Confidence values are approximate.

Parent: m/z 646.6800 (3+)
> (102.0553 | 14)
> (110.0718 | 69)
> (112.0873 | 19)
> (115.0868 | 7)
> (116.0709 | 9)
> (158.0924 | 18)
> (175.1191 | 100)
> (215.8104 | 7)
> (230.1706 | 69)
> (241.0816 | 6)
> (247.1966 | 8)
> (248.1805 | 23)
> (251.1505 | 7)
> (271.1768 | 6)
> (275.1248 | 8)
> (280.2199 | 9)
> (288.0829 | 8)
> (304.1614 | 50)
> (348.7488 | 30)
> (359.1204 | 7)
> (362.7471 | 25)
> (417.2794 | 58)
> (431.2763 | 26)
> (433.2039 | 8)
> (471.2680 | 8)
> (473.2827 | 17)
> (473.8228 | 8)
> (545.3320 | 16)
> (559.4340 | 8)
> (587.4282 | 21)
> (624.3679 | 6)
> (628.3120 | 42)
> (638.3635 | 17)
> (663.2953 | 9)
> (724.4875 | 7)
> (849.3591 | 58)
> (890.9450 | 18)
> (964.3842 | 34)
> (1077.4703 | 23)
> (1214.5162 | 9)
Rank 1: (tmt)-K(tmt)HHLDGETEEER
Match confidence: 90%
Other possibilities: -
Modified residues: a TMT 6/10/11-plex tag on the N-terminus and a TMT 6/10/11-plex tag on K1
Molecular formula: C76[13C]8H134N22[15N]2O28
Calculated monoisotopic mass: 1937.0008 Da
Precursor mass error: +8.9 ppm
Matched intensity: 68%
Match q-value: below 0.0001
Organism: Mus musculus
Precursor neutral mass: 1937.018 Da
Order taken from the database: G6-E7, T8-E9
Ions assigned: 175.12 [y1+]; 304.16 [y2+]; 433.20 [y3+]; 663.30 [y5+]; 849.36 [y7+]; 964.38 [y8+]; 1077.47 [y9+]; 587.43 [b1+]; 724.49 [b2+]; 362.75 [b2++]; 431.28 [b3++]; 545.33 [b5++]; 638.36 [b7++]; 158.09 [y1-NH3+]; 559.43 [a1+]; 251.15 [int HL]; 275.12 [int HH]; 102.06 [immonium E]; 110.07 [immonium H]; 112.09 [immonium R-NH3]; 230.17 [intact tag]

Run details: organism=Mus musculus. Experimental condition: material: skeletal muscle. Enzyme: trypsin. Which instrument? Q Exactive HF.